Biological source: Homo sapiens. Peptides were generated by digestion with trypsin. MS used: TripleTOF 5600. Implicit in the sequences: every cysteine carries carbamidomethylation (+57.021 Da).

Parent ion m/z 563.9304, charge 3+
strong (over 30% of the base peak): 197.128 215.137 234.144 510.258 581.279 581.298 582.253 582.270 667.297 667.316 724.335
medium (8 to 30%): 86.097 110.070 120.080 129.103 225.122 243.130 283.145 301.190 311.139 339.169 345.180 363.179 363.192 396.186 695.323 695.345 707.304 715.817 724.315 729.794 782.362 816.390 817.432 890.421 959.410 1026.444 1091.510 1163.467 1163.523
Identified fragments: 234.144 y2 +SK; 363.192 y3 +E; 510.258 y4 +F; 581.298 y5 +A; 695.345 y6 +N; 782.362 y7 +S; 1026.444 y9 +DE; 582.253 y10^2 +H; 667.297 y12^2 +GI; 724.335 y13^2 +N; 243.130 b2 +EI; 129.103 y1-H2O; 345.180 y3-H2O; 715.817 y13-NH3^2; 225.122 b2-H2O; 339.169 b3-H2O; 396.186 b4-H2O; 215.137 a2; 86.097 L/I immonium; 110.070 H immonium; 120.080 F immonium
Sequence: EINGIHDESNAFESK (confident)
Mods: none
Chemical formula: C71H108N20O28
Calculated mass: 1688.7642 Da
Precursor error: +3.1 ppm
Explained intensity: 58%
Bonds covered: 10 of 14
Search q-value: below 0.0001
From protein: LIM domain only protein 7 (LMO7, Q8WWI1)
Organism: Homo sapiens
Neutral mass: 1688.769 Da
Residues the ladder does not order: E1-I2, G4-I5, D7-E8, S14-K15